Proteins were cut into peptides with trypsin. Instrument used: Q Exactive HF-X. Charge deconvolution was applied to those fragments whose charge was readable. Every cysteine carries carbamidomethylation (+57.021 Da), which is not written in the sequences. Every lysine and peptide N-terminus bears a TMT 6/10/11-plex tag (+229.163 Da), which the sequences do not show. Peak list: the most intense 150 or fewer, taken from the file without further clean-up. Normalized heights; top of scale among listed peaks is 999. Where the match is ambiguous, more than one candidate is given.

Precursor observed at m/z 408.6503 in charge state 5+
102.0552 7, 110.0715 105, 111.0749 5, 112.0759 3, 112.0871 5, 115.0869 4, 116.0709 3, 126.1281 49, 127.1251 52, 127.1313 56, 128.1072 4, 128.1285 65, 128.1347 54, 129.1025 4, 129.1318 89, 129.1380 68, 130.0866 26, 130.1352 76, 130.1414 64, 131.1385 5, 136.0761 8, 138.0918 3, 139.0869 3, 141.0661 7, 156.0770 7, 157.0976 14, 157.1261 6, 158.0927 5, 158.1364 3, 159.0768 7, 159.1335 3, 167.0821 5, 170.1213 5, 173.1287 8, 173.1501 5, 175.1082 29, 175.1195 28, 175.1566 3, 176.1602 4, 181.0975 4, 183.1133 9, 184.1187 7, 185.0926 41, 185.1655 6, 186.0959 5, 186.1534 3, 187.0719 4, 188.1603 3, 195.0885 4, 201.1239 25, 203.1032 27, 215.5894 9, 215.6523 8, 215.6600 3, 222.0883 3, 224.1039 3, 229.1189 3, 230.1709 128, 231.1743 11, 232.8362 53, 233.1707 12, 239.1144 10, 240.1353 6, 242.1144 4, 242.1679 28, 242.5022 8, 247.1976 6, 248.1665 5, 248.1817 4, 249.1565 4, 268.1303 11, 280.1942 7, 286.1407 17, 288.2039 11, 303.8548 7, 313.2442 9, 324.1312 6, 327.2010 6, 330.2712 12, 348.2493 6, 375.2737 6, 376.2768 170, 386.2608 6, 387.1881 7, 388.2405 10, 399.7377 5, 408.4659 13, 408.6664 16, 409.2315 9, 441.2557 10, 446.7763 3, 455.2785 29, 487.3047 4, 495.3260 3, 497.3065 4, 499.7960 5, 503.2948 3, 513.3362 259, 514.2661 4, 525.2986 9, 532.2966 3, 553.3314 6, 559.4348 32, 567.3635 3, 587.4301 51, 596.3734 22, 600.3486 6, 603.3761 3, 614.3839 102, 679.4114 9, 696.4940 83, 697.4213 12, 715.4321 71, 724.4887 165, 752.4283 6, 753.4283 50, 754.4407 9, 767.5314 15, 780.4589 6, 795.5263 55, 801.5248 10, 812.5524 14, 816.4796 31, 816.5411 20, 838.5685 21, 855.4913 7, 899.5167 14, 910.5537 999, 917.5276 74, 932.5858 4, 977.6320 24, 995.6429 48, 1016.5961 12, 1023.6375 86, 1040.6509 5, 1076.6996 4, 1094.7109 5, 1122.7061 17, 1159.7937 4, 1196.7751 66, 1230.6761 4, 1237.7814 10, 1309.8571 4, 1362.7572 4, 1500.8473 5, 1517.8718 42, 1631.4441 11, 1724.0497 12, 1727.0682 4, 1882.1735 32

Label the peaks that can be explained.
| m/z | ion |
|---|---|
| 376.2768 | y1 |
| 513.3362 | y2 |
| 614.3839 | y3 |
| 715.4321 | y4 |
| 816.4796 | y5 |
| 917.5276 | y6 |
| 1016.5961 | y7 |
| 587.4301 | b1 |
| 724.4887 | b2 |
| 242.1679 | b2(3+) |
| 795.5263 | b3 |
| 910.5537 | b4 |
| 1023.6375 | b5 |
| 1122.7061 | b6 |
| 495.3260 | y2-H2O |
| 596.3734 | y3-H2O |
| 697.4213 | y4-H2O |
| 399.7377 | y5-H2O(2+) |
| 899.5167 | y6-H2O |
| 499.7960 | y7-H2O(2+) |
| 446.7763 | b4-H2O(2+) |
| 603.3761 | b7-H2O(2+) |
| 559.4348 | a1 |
| 696.4940 | a2 |
| 767.5314 | a3 |
| 995.6429 | a5 |
| 1094.7109 | a6 |
| 159.0768 | internal AD-CO |
| 173.1287 | internal VT-CO |
| 175.1082 | internal TT-CO |
| 183.1133 | internal VT-H2O |
| 185.0926 | internal TT-H2O |
| 187.0719 | internal AD |
| 201.1239 | internal VT |
| 203.1032 | internal TT |
| 229.1189 | internal DI |
| 239.1144 | internal TH |
| 324.1312 | internal HAD |
| 110.0715 | Imm-H |
| 230.1709 | cleaved tag |
| 126.1281 | reporter ion |
| 127.1251 | reporter ion |
| 127.1313 | reporter ion |
| 128.1285 | reporter ion |
| 128.1347 | reporter ion |
| 129.1318 | reporter ion |
| 129.1380 | reporter ion |
| 130.1352 | reporter ion |
| 130.1414 | reporter ion |
| 131.1385 | reporter ion |
| 111.0749 | Imm-H M+1 |
| 186.0959 | internal TT-H2O M+1 |
| 231.1743 | cleaved tag M+1 |
| 242.5022 | b2(3+) M+1 |

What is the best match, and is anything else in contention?
KHADIVTTTTHK
Confidence in the match: very high, 99%

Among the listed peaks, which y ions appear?
y1, y2, y3, y4, y5, y6 and y7.

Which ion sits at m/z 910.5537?
m/z 910.5537 is due to b4, that is, the first 4 residues (KHAD), charge 1+.

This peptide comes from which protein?
Serine hydroxymethyltransferase, mitochondrial (SHMT2, P34897), residues 269 to 280.

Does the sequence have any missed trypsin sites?
1: after K1.